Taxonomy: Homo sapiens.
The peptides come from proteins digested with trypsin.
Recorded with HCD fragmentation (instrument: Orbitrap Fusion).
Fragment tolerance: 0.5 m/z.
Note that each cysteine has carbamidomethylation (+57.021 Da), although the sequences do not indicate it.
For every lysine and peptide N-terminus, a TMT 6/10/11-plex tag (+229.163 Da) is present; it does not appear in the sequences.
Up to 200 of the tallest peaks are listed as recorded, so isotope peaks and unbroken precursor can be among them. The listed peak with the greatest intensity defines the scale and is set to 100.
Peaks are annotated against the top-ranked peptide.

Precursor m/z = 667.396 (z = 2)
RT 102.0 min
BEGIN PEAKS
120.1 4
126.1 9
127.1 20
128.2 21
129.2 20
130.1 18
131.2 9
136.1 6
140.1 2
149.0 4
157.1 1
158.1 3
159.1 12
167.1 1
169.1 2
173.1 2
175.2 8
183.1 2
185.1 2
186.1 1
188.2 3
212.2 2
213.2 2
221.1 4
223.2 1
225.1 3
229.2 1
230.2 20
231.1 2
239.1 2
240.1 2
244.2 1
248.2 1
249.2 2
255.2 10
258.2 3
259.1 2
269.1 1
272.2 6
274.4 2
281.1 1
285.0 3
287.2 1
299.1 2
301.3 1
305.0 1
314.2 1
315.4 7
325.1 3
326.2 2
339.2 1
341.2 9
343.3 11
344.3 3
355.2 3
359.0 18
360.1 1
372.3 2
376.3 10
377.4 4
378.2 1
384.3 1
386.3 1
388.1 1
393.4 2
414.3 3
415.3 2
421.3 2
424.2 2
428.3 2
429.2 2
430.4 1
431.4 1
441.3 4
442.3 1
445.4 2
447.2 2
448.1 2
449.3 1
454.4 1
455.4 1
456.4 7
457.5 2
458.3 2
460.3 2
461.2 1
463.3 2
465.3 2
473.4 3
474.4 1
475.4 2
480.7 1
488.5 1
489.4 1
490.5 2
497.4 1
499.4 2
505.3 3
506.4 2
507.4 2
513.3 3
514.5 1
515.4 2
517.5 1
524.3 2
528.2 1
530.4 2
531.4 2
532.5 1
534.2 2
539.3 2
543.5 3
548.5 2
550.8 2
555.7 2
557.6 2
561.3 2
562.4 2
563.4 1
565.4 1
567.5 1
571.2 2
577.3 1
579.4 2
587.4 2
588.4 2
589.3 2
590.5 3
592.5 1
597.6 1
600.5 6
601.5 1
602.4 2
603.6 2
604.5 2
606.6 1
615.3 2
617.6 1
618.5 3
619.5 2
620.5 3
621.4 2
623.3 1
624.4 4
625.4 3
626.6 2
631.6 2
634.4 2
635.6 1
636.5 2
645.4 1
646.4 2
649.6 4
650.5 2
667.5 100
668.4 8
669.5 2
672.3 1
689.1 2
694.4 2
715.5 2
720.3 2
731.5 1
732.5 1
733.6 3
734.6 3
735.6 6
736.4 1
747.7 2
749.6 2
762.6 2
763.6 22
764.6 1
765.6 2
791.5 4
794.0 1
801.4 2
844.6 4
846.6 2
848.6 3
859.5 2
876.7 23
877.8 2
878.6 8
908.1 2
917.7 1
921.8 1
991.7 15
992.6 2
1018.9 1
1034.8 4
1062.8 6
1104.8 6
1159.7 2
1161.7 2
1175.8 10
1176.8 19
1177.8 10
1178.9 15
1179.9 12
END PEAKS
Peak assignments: y1 175.2 | y2 272.2 | y3 458.3 | y5 734.6 | y6 791.5 | y7 878.6 | y8 991.7 | b1 343.3 | b2 456.4 | b3 543.5 | b4 600.5 | b5 763.6 | b6 876.7 | b7 1062.8 | b8 1159.7 | y3-NH3 441.3 | a1 315.4 | a3 515.4 | immonium Y 136.1 | immonium W 159.1 | y3-NH3 isotope 442.3 | b2 isotope 457.5 | b4 isotope 601.5 | b5 isotope 764.6 | b6 isotope 877.8 | y8 isotope 992.6
Match: LLSGYLWPR (99%)
Modifications: only the fixed ones; Chemical formula: C62[13C]4H101N14[15N]O14; Monoisotopic mass: 1332.7757 Da; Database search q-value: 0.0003; Protein match: ATP-binding cassette sub-family B member 6 (ABCB6, Q9NP58); Neutral mass: 1332.777 Da; Residues the ladder does not order: none